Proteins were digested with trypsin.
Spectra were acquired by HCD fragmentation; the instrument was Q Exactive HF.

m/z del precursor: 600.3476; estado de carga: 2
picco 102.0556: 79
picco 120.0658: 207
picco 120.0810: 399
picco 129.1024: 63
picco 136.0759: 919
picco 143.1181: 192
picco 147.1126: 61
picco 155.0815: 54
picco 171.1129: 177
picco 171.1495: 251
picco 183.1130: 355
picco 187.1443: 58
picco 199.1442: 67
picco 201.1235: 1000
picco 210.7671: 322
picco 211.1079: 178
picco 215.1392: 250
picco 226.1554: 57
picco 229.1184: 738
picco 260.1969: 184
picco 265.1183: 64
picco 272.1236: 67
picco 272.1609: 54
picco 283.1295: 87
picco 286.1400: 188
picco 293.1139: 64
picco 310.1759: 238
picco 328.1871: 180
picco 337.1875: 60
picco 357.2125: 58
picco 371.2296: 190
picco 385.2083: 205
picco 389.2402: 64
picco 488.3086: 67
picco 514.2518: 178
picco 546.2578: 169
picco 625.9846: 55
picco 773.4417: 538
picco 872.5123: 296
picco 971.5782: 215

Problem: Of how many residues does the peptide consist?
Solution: 11 residues in total.

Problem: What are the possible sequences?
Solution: EVVVGDLVEIK
Probability: 99%
Alternatives: none

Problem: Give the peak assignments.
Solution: y1 = 147.1126 | y2 = 260.1969 | y3 = 389.2402 | y4 = 488.3086 | y7 = 773.4417 | y8 = 872.5123 | y9 = 971.5782 | b2 = 229.1184 | b3 = 328.1871 | y1-H2O = 129.1024 | y3-H2O = 371.2296 | b2-H2O = 211.1079 | b3-H2O = 310.1759 | a1 = 102.0556 | a2 = 201.1235 | VV-CO internal = 171.1495 | VV internal = 199.1442 | VGD internal = 272.1236 | GDL internal = 286.1400 | VGDL internal = 385.2083

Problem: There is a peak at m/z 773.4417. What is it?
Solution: The ion observed at m/z 773.4417 is y7. It represents the last 7 residues (GDLVEIK), charge 1+.

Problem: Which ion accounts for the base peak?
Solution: At m/z 201.1235 the ion is a2, which denotes the first 2 residues (EV), charge 1+, minus CO.